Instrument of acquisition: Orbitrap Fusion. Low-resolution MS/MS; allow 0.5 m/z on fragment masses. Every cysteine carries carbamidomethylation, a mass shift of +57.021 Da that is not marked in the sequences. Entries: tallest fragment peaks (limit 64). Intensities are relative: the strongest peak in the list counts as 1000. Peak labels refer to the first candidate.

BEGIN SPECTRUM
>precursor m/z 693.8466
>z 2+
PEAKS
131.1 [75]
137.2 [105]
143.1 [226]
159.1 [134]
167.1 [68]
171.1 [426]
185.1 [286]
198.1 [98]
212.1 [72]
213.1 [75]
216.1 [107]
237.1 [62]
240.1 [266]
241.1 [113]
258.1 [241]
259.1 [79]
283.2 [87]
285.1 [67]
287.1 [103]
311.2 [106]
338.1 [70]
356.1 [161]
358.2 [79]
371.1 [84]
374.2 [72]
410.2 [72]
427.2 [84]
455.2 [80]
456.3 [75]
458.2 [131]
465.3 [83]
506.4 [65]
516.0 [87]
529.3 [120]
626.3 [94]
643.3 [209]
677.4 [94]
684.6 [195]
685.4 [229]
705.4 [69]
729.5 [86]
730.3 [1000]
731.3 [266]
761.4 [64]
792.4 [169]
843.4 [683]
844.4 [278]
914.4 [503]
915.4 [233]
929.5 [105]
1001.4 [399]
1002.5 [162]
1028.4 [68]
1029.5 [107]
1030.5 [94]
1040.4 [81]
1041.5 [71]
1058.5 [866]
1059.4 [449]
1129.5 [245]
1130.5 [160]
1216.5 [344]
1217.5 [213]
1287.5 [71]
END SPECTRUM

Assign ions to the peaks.
185.1 (y1 +R(+10)); 371.1 (y3 +GE); 458.2 (y4 +S); 529.3 (y5 +A); 643.3 (y6 +N); 730.3 (y7 +S); 843.4 (y8 +I); 914.4 (y9 +A); 1001.4 (y10 +S); 1058.5 (y11 +G); 1129.5 (y12 +A); 1216.5 (y13 +S); 1287.5 (y14 +A); 171.1 (b2 +VA); 258.1 (b3 +S); 929.5 (b11); 167.1 (y1-H2O); 626.3 (y6-NH3); 1040.4 (y11-H2O); 240.1 (b3-H2O); 311.2 (b4-H2O); 455.2 (b6-H2O); 143.1 (a2); 358.2 (a5); 731.3 (y7 M+1); 844.4 (y8 M+1); 915.4 (y9 M+1); 1002.5 (y10 M+1); 1059.4 (y11 M+1); 1130.5 (y12 M+1); 1217.5 (y13 M+1)

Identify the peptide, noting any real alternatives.
VASAGSAISNASGER(+10) - 99%

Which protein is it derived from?
E3 ubiquitin-protein ligase MIB1 (MIB1, Q86YT6), residues 400 to 414.

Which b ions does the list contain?
b2, b3 and b11.

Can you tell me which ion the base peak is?
Peak at m/z 730.3, assigned y7: the last 7 residues (SNASGER), charge 1+.

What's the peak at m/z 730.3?
The peak at m/z 730.3 belongs to y7, i.e. the last 7 residues (SNASGER), charge 1+.